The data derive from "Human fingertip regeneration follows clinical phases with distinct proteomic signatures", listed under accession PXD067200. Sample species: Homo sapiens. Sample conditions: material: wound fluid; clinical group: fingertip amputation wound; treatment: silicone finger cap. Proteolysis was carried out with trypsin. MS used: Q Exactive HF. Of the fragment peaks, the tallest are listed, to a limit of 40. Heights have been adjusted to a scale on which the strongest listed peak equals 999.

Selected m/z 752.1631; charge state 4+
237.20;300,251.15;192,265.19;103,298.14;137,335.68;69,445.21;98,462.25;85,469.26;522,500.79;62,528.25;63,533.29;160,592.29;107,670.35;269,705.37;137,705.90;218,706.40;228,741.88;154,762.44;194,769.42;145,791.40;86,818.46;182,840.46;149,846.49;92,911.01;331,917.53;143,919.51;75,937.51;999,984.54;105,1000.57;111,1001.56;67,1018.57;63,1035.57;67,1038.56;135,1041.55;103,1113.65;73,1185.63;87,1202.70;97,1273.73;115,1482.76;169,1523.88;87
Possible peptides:
- LGNINAK(+57.02)ASQAGQTALMLAVSHGRVDVVK [0.30]
Neutral mass: 3004.623 Da
Peak labels:
705.90: y13++
1523.88: y14
762.44: y14++
1482.76: b15
741.88: b15++
706.40: y13++ M+1